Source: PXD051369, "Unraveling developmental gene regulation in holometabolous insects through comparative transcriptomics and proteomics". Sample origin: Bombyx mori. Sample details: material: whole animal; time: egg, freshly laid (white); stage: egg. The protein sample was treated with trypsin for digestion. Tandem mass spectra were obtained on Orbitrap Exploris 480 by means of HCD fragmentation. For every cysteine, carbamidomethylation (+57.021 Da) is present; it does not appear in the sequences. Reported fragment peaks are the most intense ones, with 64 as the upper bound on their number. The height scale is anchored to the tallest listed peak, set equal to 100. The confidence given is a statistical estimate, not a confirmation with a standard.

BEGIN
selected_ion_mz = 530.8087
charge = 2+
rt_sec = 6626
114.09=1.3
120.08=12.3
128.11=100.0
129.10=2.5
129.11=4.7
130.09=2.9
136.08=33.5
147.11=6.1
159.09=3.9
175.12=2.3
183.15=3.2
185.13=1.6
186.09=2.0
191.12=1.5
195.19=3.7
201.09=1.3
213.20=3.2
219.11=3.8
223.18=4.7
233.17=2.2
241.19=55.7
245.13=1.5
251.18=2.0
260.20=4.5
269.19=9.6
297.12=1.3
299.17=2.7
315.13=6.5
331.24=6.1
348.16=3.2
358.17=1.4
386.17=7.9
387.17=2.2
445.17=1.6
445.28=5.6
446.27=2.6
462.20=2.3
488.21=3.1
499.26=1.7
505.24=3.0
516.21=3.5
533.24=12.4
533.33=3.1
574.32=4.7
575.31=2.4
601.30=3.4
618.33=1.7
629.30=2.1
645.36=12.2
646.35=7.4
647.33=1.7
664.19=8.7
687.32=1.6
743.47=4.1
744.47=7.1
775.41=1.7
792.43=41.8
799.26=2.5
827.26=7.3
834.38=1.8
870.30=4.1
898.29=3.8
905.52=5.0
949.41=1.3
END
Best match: [Acetyl]-LIFAENAIK
Reliability: 85%
Could also be: something unlisted (15%)
Calculated monoisotopic mass: 1059.5964 Da; Explained intensity: 66%; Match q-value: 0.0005; Observed mass: 1059.603 Da
Ion assignments: 147.11 [y1] | 260.20 [y2] | 331.24 [y3] | 445.28 [y4] | 574.32 [y5] | 645.36 [y6] | 792.43 [y7] | 905.52 [y8] | 269.19 [b2] | 129.10 [y1-H2O] | 130.09 [y1-NH3] | 251.18 [b2-H2O] | 128.11 [a1] | 241.19 [a2] | 185.13 [int. AI] | 186.09 [int. NA] | 191.12 [int. FA-CO] | 201.09 [int. AE] | 219.11 [int. FA] | 297.12 [int. AEN-H2O] | 299.17 [int. NAI] | 315.13 [int. AEN] | 348.16 [int. FAE] | 386.17 [int. AENA] | 462.20 [int. FAEN] | 120.08 [imm(F)] | 129.11 [a1 isotope]